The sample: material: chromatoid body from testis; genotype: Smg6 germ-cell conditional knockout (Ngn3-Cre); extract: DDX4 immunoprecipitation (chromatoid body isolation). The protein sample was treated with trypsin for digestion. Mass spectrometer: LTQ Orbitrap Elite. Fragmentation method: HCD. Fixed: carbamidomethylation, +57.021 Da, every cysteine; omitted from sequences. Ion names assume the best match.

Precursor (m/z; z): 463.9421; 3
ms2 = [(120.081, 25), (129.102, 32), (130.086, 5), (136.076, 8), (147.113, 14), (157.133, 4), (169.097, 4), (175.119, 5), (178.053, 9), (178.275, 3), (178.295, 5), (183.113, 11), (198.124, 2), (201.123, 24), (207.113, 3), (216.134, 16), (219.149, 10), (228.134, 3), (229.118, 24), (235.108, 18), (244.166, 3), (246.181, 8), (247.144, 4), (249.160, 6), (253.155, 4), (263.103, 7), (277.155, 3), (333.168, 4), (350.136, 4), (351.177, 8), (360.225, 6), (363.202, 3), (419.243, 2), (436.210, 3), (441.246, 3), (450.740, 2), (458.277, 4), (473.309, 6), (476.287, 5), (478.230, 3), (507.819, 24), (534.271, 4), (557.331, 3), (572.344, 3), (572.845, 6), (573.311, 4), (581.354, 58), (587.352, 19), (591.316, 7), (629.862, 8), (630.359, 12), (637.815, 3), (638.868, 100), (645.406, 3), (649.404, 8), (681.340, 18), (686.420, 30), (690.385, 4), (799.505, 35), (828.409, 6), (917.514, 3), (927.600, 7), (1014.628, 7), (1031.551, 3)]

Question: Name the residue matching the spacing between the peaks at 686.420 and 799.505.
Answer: The separation is 113.085, consistent with leucine or isoleucine (L/I) at residue mass 113.084.

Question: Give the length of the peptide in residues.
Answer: Residues: 12.

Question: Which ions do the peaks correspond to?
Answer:
immonium F: 120.081
y1-H2O: 129.102
y1-NH3: 130.086
y1: 147.113
internal-SK-H2O: 198.124
a2: 201.123
internal-FS-CO: 207.113
internal-SK: 216.134
internal-NL: 228.134
b2: 229.118
internal-FS: 235.108
y2: 246.181
internal-DF: 263.103
internal-DFS: 350.136
y3: 360.225
internal-FSK: 363.202
internal-VNLN: 441.246
b8-NH3^2: 450.740
y4: 473.309
internal-FSKL: 476.287
internal-DFSK: 478.230
y9^2: 507.819
y10-H2O^2: 572.344
y10-NH3^2: 572.845
y10^2: 581.354
y5: 587.352
b5: 591.316
y11-H2O^2: 629.862
y11-NH3^2: 630.359
y11^2: 638.868
y6: 686.420
y7: 799.505
b8: 917.514
y8: 927.600
y9: 1014.628

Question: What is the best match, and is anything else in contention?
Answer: IDFSKLVNLNVK (0.99)

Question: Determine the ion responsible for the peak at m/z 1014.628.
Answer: m/z 1014.628 represents y9, namely the last 9 residues (SKLVNLNVK), charge 1+.